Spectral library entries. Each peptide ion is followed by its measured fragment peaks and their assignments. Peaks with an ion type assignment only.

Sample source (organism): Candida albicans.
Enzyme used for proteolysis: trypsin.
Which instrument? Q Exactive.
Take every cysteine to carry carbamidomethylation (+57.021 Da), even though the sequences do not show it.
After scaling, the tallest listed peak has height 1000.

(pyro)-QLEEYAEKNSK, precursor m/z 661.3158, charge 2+
#1 102.06 <401> "E immonium"
#2 129.10 <463> "y1-H2O"
#3 130.09 <167> "y1-NH3"
#4 136.08 <211> "Y immonium"
#5 147.11 <172> "y1"
#6 197.13 <228> "a2"
#7 225.12 <229> "b2"
#8 234.14 <75> "y2"
#9 348.19 <186> "y3"
#10 354.17 <254> "b3"
#11 475.73 <98> "y8-H2O²⁺"
#12 476.28 <161> "y4"
#13 483.21 <219> "b4"
#14 605.33 <201> "y5"
#15 652.81 <83> "precursor-NH3²⁺"
#16 676.36 <346> "y6"
#17 839.42 <399> "y7"
#18 1079.49 <140> "y9-H2O"
#19 1321.63 <1000> "precursor"
Match probability: 99%